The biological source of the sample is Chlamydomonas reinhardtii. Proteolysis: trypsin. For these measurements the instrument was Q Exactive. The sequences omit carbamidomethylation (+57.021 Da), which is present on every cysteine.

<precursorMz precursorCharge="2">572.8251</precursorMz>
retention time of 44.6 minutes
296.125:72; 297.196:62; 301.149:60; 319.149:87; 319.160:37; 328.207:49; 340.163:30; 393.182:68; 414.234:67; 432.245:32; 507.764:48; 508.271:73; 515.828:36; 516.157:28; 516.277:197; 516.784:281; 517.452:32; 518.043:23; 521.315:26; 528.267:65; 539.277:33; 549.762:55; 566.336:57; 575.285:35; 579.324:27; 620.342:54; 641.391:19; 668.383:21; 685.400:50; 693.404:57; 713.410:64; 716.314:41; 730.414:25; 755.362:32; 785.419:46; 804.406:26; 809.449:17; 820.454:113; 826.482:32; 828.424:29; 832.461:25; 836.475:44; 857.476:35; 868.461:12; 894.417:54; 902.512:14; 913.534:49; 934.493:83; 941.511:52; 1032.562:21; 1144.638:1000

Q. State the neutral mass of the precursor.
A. 1143.636 Da = 2 × (m/z − 1.00728).

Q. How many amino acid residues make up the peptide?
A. It contains 10 residues.

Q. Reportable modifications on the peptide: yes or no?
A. None.

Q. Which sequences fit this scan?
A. LPNQLFIDGK
ID confidence: 99%

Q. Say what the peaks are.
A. a3 297.196, y3-18 301.149, y3 319.160, int(PNQ) 340.163, y4-18 414.234, y4 432.245, y9-17^2 507.764, y9^2 516.277, b5 566.336, y5 579.324, a6 685.400, b6 713.410, b7-17 809.449, y7 820.454, b7 826.482, y8 934.493, b8 941.511, prec 1144.638

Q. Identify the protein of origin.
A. Aldehyde dehydrogenase domain-containing protein (CHLRE_12g500150v5, A0A2K3D399), residues 54 to 63.

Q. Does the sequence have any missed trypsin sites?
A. No site was missed.